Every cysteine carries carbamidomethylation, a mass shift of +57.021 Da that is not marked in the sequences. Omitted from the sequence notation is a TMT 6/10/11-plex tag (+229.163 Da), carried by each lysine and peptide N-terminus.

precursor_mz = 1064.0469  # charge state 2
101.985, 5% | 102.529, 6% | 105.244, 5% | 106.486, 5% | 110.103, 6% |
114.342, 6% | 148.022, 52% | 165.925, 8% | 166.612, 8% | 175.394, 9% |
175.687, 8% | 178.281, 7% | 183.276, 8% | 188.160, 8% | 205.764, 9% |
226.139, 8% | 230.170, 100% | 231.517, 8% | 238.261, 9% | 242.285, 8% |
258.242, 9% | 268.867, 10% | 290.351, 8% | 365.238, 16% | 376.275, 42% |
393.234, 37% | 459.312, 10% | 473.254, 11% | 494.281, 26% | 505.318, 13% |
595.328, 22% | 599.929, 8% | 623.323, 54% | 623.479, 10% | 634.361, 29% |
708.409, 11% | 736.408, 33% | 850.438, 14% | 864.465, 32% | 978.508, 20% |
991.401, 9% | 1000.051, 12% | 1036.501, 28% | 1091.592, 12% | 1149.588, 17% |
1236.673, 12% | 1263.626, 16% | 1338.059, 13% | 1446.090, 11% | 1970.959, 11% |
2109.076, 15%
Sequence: YTELQNLGETDEEK (very high, 99%)
Bonds covered: 11 of 13; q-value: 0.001; Protein match: Small ribosomal subunit protein mS23 (Mrps23, Q8VE22); Protein positions: 103-116; Protein's organism: Mus musculus; Precursor neutral mass: 2126.079 Da; Order taken from the database: G8-E9, T10-D11
Assignments: 230.17 intact tag | 623.32 b3 | 376.28 y1 | 393.23 b1 | 736.41 b4 | 864.47 b5 | 634.36 y3 | 1036.50 y7 | 494.28 b2 | 595.33 a3 | 978.51 b6 | 1149.59 y8 | 1263.63 y9 | 365.24 a1 | 850.44 y5 | 505.32 y2 | 1091.59 b7 | 708.41 a4

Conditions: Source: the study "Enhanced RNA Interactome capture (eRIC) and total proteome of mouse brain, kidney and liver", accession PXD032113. The sample under study is from Mus musculus. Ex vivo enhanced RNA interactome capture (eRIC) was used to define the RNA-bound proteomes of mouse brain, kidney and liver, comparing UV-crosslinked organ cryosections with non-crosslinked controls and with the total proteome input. Recorded for this sample: strain: C57BL/6J; genotype: wild type. Enzymatic digestion was performed using trypsin. Analysis was carried out on Orbitrap Fusion Lumos.